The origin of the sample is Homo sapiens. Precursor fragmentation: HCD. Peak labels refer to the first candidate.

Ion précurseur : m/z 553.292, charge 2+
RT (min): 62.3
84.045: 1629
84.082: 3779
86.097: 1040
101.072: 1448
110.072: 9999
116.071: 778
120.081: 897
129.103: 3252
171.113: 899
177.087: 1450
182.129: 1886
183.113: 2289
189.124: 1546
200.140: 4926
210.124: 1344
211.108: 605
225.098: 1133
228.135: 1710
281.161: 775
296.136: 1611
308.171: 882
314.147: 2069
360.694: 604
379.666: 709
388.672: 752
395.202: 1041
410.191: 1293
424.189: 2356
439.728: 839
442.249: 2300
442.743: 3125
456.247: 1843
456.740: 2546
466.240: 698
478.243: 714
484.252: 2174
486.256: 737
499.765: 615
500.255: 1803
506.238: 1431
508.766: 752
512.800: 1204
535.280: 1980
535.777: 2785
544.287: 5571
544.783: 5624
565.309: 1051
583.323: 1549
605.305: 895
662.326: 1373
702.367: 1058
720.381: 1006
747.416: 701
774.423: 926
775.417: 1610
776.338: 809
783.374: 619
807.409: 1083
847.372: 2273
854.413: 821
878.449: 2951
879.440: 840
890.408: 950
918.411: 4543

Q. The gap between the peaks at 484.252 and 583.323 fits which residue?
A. Delta = 99.071; match: valine (V) (residue mass 99.068).

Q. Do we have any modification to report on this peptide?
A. No, none to report.

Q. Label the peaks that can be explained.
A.
y2 +SA: 177.087
y3 +H: 314.147
y5 +GL: 484.252
y6 +V: 583.323
y7 +H: 720.381
y7^2: 360.694
y8 +S: 807.409
y9 +A: 878.449
y9^2: 439.728
b2 +QV: 228.135
b10^2: 508.766
y3-H2O: 296.136
y5-H2O: 466.240
y6-H2O: 565.309
y7-H2O: 702.367
y8-H2O^2: 395.202
b2-H2O: 210.124
b2-NH3: 211.108
b3-H2O: 281.161
b5-NH3: 506.238
b6-NH3: 605.305
b7-NH3: 662.326
b8-H2O: 774.423
b8-NH3: 775.417
b9-H2O^2: 456.247
b9-NH3^2: 456.740
b10-H2O^2: 499.765
b10-NH3^2: 500.255
a1: 101.072
a2: 200.140
precursor-H2O^2: 544.287
precursor-NH3^2: 544.783
VA internal: 171.113
SH internal: 225.098
GLH internal: 308.171
imm Q-NH3: 84.045
imm L/I: 86.097
imm H: 110.072

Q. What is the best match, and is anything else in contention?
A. QVASHVGLHSA
Probability: 0.99

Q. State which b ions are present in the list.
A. b2 and b10.

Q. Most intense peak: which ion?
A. The signal at m/z 110.072 corresponds to imm H, namely the immonium ion of histidine.

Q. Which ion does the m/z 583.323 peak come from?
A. The identity of the m/z 583.323 peak is y6: the last 6 residues (VGLHSA), charge 1+.

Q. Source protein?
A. Pre-mRNA-processing factor 19 (PRPF19, Q9UMS4), residues 209 to 219.